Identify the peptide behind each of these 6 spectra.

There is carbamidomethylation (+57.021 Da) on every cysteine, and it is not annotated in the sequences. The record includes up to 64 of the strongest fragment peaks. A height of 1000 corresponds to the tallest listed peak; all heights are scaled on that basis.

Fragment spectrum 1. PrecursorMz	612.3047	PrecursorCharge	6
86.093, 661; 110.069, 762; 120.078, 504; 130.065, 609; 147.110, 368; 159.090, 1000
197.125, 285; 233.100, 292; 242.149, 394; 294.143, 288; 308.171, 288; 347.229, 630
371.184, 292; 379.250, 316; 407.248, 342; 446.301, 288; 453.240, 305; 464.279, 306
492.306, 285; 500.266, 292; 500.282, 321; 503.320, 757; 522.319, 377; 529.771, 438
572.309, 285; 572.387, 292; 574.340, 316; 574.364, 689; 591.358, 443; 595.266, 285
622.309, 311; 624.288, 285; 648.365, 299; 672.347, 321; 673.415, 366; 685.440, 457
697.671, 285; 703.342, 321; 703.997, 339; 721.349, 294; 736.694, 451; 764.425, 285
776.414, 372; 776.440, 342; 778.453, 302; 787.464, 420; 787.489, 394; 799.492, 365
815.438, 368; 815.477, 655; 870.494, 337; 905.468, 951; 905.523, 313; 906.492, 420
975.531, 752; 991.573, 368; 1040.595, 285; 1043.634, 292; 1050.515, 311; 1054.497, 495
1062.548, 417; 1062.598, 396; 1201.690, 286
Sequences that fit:
1) LGVHPLSCHGWVLGEHGDSSVPVWSGMNVAGVSLK [probable, 90%]
Precursor error: -5.0 ppm | Taxon: Homo sapiens | Precursor neutral mass: 3667.785 Da
Annotation:
* 110.069 = imm(H)
* 159.090 = imm(W)
* 347.229 = y3
* 407.248 = b4
* 446.301 = y4
* 503.320 = y5
* 529.771 = b10(2+)
* 574.364 = y6
* 595.266 = internal-PLSCH
* 672.347 = b12(2+)
* 673.415 = y7
* 787.464 = y8
* 975.531 = y10
* 1054.497 = b20-18(2+)
* 1062.548 = y11

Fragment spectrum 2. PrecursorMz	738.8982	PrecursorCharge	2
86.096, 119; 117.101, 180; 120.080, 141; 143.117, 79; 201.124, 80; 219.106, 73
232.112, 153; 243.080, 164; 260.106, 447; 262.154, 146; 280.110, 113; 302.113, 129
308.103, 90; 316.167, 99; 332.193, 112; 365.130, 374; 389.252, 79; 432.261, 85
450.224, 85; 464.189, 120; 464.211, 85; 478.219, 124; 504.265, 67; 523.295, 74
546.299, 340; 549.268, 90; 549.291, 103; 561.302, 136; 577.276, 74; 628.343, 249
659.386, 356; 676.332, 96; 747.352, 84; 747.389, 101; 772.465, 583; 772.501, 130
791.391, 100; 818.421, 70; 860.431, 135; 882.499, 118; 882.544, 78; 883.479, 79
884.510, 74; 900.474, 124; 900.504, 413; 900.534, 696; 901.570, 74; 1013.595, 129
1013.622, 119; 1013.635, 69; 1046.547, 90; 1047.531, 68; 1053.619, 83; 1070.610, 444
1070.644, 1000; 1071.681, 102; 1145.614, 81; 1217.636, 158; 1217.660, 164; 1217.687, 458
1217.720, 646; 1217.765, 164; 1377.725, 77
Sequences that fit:
1) VCFGIQLLNAVSR [confident, 99%]
Precursor error: -6.8 ppm | Taxon: Homo sapiens | Precursor neutral mass: 1475.782 Da
Annotation:
* 86.096 = imm(L/I)
* 120.080 = imm(F)
* 232.112 = a2
* 260.106 = b2
* 262.154 = y2
* 365.130 = internal-CFG
* 432.261 = y4
* 464.189 = b4
* 546.299 = y5
* 577.276 = b5
* 659.386 = y6
* 772.465 = y7
* 818.421 = b7
* 882.499 = y8-18
* 900.534 = y8
* 1013.622 = y9
* 1053.619 = y10-17
* 1070.644 = y10
* 1217.687 = y11
* 1377.725 = y12

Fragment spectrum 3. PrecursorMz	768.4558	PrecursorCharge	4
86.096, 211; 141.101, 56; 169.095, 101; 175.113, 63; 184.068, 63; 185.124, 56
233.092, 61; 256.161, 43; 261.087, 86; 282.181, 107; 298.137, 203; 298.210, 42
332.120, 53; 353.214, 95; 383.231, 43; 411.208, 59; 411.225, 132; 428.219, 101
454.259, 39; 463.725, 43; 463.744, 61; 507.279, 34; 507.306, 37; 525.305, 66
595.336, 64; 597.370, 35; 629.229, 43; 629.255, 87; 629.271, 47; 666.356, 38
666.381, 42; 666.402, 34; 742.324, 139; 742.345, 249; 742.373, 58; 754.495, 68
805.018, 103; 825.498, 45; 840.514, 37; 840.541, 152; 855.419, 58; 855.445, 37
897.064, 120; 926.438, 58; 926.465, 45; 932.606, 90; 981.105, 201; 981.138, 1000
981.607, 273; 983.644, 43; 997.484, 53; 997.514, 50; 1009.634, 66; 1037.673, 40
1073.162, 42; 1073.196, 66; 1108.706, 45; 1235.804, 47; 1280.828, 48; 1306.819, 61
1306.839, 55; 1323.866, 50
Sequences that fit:
1) MEAPAELLAALPALATALALLLAWLLVRR [probable, 90%]
Precursor error: -6.5 ppm | Taxon: Homo sapiens | Precursor neutral mass: 3069.794 Da
Annotation:
* 86.096 = imm(L/I)
* 233.092 = a2
* 261.087 = b2
* 282.181 = internal-ALP
* 411.225 = internal-PAEL
* 525.305 = internal-PALATA
* 629.255 = b6
* 742.345 = b7
* 754.495 = y13(2+)
* 805.018 = y14(2+)
* 825.498 = y6-17
* 840.541 = y15(2+)
* 855.419 = b8
* 897.064 = y16(2+)
* 926.465 = b9
* 932.606 = y17(2+)
* 981.138 = y18(2+)
* 997.514 = b10
* 1009.634 = y8-17
* 1037.673 = y19(2+)
* 1073.196 = y20(2+)
* 1108.706 = y21(2+)
* 1235.804 = y10-17
* 1306.839 = y11-17
* 1323.866 = y11

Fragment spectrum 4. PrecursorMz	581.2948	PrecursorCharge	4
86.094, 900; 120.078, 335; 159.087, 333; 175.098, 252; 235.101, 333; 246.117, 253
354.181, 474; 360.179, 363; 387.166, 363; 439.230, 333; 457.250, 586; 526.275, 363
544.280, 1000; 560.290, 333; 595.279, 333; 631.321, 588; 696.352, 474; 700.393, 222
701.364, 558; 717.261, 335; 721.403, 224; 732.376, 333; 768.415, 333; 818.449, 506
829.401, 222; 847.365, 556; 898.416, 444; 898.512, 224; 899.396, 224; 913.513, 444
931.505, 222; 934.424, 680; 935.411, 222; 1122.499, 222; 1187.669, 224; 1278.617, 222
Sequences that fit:
1) FSGNLLVSLLGTWSDTSSGGPAR [probable, 90%]
Precursor error: -6.5 ppm | Taxon: Homo sapiens | Precursor neutral mass: 2321.150 Da
Annotation:
* 86.094 = imm(L/I)
* 457.250 = y5
* 526.275 = y6-18
* 544.280 = y6
* 631.321 = y7
* 732.376 = y8
* 818.449 = b8
* 913.513 = b9-18
* 934.424 = y10

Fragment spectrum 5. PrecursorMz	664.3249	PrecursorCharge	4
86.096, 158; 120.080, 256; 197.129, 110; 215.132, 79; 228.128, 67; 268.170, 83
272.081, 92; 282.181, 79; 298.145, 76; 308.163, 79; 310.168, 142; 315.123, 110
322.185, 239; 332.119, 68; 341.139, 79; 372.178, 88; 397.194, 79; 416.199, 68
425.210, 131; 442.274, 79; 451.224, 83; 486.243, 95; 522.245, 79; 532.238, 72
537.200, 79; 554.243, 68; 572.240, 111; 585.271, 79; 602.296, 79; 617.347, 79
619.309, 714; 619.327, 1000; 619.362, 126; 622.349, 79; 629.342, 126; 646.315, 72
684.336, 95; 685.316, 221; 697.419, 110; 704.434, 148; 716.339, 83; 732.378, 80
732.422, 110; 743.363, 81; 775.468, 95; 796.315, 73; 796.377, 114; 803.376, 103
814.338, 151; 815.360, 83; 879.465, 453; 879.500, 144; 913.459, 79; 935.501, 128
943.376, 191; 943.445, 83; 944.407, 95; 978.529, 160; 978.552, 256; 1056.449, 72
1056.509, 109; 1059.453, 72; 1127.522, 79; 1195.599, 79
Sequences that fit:
1) GADQAELEEIAFDSSLVFIPAEFR [probable, 90%]
Precursor error: -7.8 ppm | Taxon: Homo sapiens | Precursor neutral mass: 2653.270 Da
Annotation:
* 86.096 = imm(L/I)
* 120.080 = imm(F)
* 282.181 = internal-IPA
* 310.168 = y5(2+)
* 322.185 = y2
* 372.178 = internal-ELE
* 451.224 = y3
* 572.240 = b6
* 602.296 = y5-17
* 619.327 = y5
* 685.316 = b7
* 879.465 = y7
* 978.552 = y8
* 1127.522 = b11

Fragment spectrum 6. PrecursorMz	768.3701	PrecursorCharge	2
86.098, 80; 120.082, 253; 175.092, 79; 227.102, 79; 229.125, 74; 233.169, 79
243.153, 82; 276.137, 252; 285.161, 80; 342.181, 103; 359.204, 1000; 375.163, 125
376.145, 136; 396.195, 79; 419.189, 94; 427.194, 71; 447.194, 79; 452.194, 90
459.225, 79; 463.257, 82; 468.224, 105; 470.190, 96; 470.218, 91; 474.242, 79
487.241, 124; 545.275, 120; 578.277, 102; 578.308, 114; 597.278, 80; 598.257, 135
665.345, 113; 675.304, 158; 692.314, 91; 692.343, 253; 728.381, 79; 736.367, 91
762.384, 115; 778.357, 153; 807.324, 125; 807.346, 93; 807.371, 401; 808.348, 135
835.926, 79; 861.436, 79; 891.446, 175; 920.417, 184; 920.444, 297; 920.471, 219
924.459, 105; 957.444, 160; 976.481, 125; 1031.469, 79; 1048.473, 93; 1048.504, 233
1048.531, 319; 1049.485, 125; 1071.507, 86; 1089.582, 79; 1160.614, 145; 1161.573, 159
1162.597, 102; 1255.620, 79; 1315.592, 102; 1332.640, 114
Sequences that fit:
1) AMGNLQIDFADPSR with an M+1 precursor [probable, 90%]
Precursor neutral mass: 1534.726 Da (M+1 peak)
Annotation:
* 86.098 = imm(L/I)
* 120.082 = imm(F)
* 175.092 = a2
* 342.181 = y3-17
* 359.204 = y3
* 487.241 = b5
* 545.275 = y5
* 597.278 = b6-18
* 598.257 = b6-17
* 675.304 = y6-17
* 692.343 = y6
* 728.381 = b7
* 807.371 = y7
* 920.444 = y8
* 1031.469 = y9-17
* 1048.504 = y9
* 1161.573 = y10
* 1332.640 = y12

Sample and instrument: Organism: Homo sapiens. Deep one-shot shotgun proteome profiling of an adult human dermal fibroblast cell line using a two-meter monolithic silica C18 capillary column without prefractionation. Triplicate measurements were merged to build a customised protein database for a project on iPS cells. Digestion was done with trypsin. Tandem mass spectra were obtained on TripleTOF 5600.